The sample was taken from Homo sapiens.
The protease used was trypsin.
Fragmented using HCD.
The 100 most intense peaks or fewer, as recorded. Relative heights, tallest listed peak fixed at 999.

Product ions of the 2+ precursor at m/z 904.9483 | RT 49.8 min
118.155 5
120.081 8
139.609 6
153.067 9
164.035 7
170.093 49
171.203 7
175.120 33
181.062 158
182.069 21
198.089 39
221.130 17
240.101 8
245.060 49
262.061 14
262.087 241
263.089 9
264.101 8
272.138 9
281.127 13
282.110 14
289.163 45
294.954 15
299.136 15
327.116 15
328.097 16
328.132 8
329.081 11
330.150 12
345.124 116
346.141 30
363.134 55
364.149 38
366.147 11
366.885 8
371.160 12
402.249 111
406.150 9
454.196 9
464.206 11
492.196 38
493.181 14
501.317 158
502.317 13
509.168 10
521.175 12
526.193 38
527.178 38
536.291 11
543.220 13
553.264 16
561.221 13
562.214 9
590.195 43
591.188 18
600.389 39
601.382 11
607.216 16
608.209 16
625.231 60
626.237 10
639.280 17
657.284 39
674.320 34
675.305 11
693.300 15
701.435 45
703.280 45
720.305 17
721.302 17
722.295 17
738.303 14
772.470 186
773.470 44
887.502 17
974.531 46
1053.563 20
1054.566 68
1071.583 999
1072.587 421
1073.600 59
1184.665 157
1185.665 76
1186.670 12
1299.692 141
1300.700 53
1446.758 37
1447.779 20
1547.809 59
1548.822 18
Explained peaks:
120.081 → imm. F
175.120 → y1
198.089 → b2-64
245.060 → b2-17
262.087 → b2
263.089 → b2+i
272.138 → y2-17
289.163 → y2
299.136 → b3-64
345.124 → b3-18
346.141 → int TFD-18
363.134 → b3
364.149 → int TFD
371.160 → int PSDA
402.249 → y3
492.196 → b4-18
493.181 → b4-17
501.317 → y4
502.317 → y4+i
536.291 → y10^2
600.389 → y5
607.216 → b5-18
608.209 → b5-17
625.231 → b5
626.237 → b5+i
674.320 → b6-64
701.435 → y6
720.305 → b6-18
772.470 → y7
773.470 → y7+i
887.502 → y8
974.531 → y9
1053.563 → y10-18
1054.566 → y10-17
1071.583 → y10
1072.587 → y10+i
1184.665 → y11
1185.665 → y11+i
1186.670 → y11+2i
1299.692 → y12
1300.700 → y12+i
1446.758 → y13
1547.809 → y14
1548.822 → y14+i
First choice: NM[Oxidation]TFDLPSDATVVLNR
ID confidence: 99%
Molecular formula: C77H125N21O27S | Explained intensity: 80% | Backbone bonds with an ion: 14 of 15 | From protein: Lysosome-associated membrane glycoprotein 1 (LAMP1, P11279) | Location: 62-77 | Protein's organism: Homo sapiens | Precursor neutral mass: 1807.882 Da | Residues the ladder does not order: N1-M2